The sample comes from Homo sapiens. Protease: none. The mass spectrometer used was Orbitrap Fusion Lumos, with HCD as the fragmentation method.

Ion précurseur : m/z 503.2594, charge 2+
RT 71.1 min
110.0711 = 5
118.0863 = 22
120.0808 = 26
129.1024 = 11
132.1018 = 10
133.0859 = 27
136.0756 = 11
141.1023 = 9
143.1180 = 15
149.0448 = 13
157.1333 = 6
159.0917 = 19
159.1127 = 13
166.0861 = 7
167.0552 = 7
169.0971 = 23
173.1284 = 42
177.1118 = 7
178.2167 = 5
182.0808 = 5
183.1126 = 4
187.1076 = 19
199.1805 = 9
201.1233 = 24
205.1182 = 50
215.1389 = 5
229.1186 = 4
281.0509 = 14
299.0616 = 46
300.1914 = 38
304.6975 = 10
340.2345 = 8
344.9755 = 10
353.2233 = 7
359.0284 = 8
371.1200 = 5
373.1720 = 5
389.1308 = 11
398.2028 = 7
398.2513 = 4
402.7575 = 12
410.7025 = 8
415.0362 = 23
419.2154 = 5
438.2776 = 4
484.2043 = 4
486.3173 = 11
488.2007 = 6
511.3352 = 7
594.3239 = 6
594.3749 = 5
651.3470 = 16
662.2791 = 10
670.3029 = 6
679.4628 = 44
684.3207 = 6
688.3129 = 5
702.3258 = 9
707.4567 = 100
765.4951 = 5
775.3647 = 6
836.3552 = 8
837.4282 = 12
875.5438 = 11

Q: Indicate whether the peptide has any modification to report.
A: Negative.

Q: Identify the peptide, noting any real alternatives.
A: SLLDGTDVSV [confident]

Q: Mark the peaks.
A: 118.0863 (y1), 173.1284 (a2), 183.1126 (b2-H2O), 187.1076 (y2-H2O), 201.1233 (b2), 205.1182 (y2), 373.1720 (int(GTDV)), 389.1308 (int(DGTD)), 419.2154 (y4), 684.3207 (b7-H2O), 702.3258 (b7)
Likely also present: LQRLPVPAL (2+, m/z 503.82): 132.1018 (y1), 300.1914 (y3), 398.2513 (b3), 511.3352 (b4), 707.4567 (b6), 765.4951 (y7), 875.5438 (b8)